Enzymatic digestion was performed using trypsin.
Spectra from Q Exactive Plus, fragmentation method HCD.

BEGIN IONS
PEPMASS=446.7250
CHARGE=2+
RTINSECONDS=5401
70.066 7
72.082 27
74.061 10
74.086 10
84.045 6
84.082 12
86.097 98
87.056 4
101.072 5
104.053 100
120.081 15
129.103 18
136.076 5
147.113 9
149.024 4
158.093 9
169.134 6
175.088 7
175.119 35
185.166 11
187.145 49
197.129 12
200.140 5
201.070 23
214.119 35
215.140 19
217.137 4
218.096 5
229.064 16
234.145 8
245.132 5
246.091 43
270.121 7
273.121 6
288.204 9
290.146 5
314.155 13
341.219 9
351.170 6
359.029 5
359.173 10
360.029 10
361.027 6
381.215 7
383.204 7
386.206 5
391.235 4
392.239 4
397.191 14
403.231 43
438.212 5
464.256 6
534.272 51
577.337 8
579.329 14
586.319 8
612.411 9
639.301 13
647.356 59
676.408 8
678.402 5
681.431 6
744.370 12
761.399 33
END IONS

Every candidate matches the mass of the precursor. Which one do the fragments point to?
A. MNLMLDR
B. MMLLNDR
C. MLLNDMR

Pick A, MNLMLDR. b and y ions matched to peaks: 8 for A, 3 for B and 3 for C.

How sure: confident
Annotation: 86.097 (Imm-L/I); 87.056 (Imm-N); 104.053 (Imm-M); 158.093 (y1-NH3); 175.119 (y1); 217.137 (internal LM-CO); 218.096 (a2); 229.064 (b2-NH3); 245.132 (internal LM); 246.091 (b2); 273.121 (y2-NH3); 290.146 (y2); 359.173 (b3); 386.206 (y3-NH3); 403.231 (y3); 438.212 (prec-NH3++); 534.272 (y4); 647.356 (y5); 744.370 (y6-NH3); 761.399 (y6)